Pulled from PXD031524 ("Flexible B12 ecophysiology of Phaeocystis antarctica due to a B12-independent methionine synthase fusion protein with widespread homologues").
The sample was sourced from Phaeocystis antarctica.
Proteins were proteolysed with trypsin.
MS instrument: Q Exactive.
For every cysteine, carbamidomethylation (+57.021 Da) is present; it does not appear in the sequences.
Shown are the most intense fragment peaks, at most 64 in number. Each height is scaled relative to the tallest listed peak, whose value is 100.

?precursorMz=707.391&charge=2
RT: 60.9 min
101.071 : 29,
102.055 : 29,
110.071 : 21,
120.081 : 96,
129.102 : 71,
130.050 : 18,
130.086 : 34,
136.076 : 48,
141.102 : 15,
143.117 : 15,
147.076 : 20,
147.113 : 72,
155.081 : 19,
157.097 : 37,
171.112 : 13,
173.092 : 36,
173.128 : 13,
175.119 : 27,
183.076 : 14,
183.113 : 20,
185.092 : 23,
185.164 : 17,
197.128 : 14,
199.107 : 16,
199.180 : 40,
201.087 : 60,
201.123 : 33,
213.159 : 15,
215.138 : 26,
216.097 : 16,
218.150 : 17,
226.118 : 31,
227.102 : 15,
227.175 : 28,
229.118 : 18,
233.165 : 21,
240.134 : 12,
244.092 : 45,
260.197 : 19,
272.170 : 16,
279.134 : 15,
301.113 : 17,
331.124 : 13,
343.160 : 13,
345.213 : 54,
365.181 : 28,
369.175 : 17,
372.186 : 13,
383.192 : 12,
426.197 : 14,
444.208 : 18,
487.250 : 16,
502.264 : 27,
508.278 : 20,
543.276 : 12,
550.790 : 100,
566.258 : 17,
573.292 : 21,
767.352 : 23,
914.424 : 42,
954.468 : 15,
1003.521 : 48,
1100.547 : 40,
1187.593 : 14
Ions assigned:
  147.113 y1
  260.197 y2
  1003.521 y8
  502.264 y8++
  550.790 y9++
  227.175 b2
  129.102 y1-H2O
  130.086 y1-NH3
  199.180 a2
  566.258 PPQQD internal
  101.071 immonium Q
  120.081 immonium F
Candidate: LLSPPQQDFQLK
ID confidence: 90%
Chemical formula: C65H104N16O19
Calculated mass: 1412.7664 Da
Matched intensity: 33%
Cleavages seen: 5 of 11
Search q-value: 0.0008
Source protein: Aminopeptidase N-like N-terminal domain-containing protein (PANT1444_LOCUS581, A0A7S0DWZ7)
Location: 23-34
Stretches of unproven order: P5-Q10